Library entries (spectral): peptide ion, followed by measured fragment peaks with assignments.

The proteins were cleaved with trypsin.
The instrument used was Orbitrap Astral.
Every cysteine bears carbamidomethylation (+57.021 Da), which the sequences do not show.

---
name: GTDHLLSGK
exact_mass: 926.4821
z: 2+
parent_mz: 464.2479
data:
  110.071: 99  # Imm-H
  129.102: 999  # y1-H2O+
  130.086: 252  # y1-NH3+
  131.081: 134  # a2+
  136.075: 227
  147.113: 268  # y1+
  159.076: 96  # b2+
  175.119: 146
  178.053: 145
  185.165: 335
  186.123: 128  # y2-H2O+
  203.121: 154
  204.134: 227  # y2+
  210.025: 183
  213.159: 115
  223.107: 96
  235.118: 115
  291.166: 351  # y3+
  327.700: 113  # y6++
  385.212: 106  # y7++
  404.250: 169  # y4+
  427.991: 152
  445.017: 450
  446.236: 140
  446.964: 198
  455.243: 278  # precursor-H2O++
  466.768: 105
  475.774: 260
  517.333: 141  # y5+
  524.246: 267  # b5+
  531.317: 100
  540.323: 117
  589.856: 97
  637.331: 95  # b6+
  645.898: 139
  654.393: 111  # y6+
  696.319: 180
  764.361: 109
  769.419: 144  # y7+
  950.542: 250
ID confidence: almost certain